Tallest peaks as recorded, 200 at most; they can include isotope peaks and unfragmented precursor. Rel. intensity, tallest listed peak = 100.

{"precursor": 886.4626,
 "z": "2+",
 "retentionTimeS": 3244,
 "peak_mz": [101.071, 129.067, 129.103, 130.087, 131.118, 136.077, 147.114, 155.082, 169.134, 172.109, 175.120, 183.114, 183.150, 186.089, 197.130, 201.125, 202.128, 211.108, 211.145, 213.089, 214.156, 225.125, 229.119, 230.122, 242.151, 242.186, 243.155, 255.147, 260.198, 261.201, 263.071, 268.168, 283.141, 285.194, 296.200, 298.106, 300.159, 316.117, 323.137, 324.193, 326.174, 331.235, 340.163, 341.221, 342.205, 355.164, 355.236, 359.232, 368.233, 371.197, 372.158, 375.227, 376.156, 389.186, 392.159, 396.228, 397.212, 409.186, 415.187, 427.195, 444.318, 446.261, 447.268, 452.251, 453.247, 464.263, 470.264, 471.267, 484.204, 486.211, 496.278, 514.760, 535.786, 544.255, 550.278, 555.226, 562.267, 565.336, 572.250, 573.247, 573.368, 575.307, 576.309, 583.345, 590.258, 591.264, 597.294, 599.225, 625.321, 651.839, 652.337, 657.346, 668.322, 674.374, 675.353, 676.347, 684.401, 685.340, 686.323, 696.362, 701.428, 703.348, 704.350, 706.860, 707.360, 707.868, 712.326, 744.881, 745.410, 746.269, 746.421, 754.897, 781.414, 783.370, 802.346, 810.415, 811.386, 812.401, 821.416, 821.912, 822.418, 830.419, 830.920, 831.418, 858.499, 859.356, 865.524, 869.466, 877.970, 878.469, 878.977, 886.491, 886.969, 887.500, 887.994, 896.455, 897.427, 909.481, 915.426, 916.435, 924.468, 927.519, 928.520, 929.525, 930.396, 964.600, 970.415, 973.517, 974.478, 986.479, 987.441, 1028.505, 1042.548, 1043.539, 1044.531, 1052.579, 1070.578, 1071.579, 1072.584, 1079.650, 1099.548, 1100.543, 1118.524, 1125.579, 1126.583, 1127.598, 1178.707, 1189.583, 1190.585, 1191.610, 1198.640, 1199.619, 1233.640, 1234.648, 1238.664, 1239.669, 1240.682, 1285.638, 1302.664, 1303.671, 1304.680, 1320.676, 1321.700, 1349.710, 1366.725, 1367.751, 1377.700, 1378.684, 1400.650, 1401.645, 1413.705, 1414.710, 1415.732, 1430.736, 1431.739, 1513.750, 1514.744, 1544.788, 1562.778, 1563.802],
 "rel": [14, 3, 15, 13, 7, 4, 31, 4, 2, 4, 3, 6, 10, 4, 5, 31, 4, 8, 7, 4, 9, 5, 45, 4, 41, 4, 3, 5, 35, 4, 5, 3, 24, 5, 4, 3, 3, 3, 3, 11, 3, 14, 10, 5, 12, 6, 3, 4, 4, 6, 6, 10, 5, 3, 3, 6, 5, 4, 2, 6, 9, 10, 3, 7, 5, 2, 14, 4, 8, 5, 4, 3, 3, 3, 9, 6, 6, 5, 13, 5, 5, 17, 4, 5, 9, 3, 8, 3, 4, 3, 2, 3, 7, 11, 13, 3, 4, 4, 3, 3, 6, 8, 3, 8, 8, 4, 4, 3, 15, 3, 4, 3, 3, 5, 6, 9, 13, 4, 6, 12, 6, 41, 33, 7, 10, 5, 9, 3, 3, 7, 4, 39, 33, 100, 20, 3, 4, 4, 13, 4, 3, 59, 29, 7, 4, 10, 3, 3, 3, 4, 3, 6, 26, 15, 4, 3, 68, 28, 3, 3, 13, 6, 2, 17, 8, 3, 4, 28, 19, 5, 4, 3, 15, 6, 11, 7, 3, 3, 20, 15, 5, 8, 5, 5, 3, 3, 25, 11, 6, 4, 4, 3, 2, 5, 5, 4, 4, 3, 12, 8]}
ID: EVIQIM(+15.99)DPEQEIALK
Certainty: very high, 99%
Formula: C77H130N18O27S; Monoisotopic mass: 1770.9074 Da; Intensity explained: 36%; Source protein: NifU-like protein, mitochondrial (NFU1, P32860); Protein's organism: Saccharomyces cerevisiae; Observed mass: 1770.911 Da
Explained peaks: 101.071 -> immonium Q | 129.103 -> y1-H2O | 130.087 -> y1-NH3 | 147.114 -> y1 | 201.125 -> a2 | 202.128 -> a2 13C | 211.108 -> b2-H2O | 229.119 -> b2 | 230.122 -> b2 13C | 242.186 -> y2-H2O | 260.198 -> y2 | 261.201 -> y2 13C | 324.193 -> b3-H2O | 331.235 -> y3 | 341.221 -> internal VIQ | 342.205 -> b3 | 355.164 -> internal PEQ | 355.236 -> internal IQI | 371.197 -> internal QEI | 376.156 -> internal IM(+15.99)D | 389.186 -> internal QIM(+15.99) | 444.318 -> y4 | 452.251 -> b4-H2O | 464.263 -> y8(2+) | 470.264 -> b4 | 471.267 -> b4 13C | 484.204 -> internal PEQE | 565.336 -> b5-H2O | 573.368 -> y5 | 583.345 -> b5 | 597.294 -> internal PEQEI | 651.839 -> y11(2+) | 652.337 -> y11(2+) 13C | 684.401 -> y6-NH3 | 701.428 -> y6 | 706.860 -> y12-H2O(2+) | 707.360 -> y12-NH3(2+) | 707.868 -> y12-NH3(2+) 13C | 781.414 -> b7-CH4SO | 878.469 -> b8-CH4SO | 927.519 -> y8 | 928.520 -> y8 13C | 929.525 -> y8 13C2 | 1042.548 -> y9 | 1125.579 -> y10-CH4SO | 1126.583 -> y10-CH4SO 13C | 1189.583 -> y10 | 1190.585 -> y10 13C | 1238.664 -> y11-CH4SO | 1239.669 -> y11-CH4SO 13C | 1240.682 -> y11-CH4SO 13C2 | 1285.638 -> y11-NH3 | 1302.664 -> y11 | 1303.671 -> y11 13C | 1304.680 -> y11 13C2 | 1366.725 -> y12-CH4SO | 1413.705 -> y12-NH3 | 1414.710 -> y12-NH3 13C | 1430.736 -> y12 | 1431.739 -> y12 13C
Probably mixed in: IPGQGSYPDIAVEADLK [z=2] - 211.145 -> b2 | 268.168 -> b3 | 375.227 -> y3 | 396.228 -> b4 | 446.261 -> y4 | 453.247 -> b5 | 575.307 -> y5 | 674.374 -> y6 | 703.348 -> b7 | 745.410 -> y7 | 858.499 -> y8 | 915.426 -> b9 | 1028.505 -> b10 | 1070.578 -> y10 | 1099.548 -> b11 | 1233.640 -> y11 | 1320.676 -> y12 | 1377.700 -> y13 | 1562.778 -> y15

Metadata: Source species: Saccharomyces cerevisiae. Conditions of this sample: material: mitochondria; genotype: fmp40 deletion; method: Orbitrap Exploris 480, DDA positive mode. Enzyme used for proteolysis: trypsin. Fragmentation technique: HCD.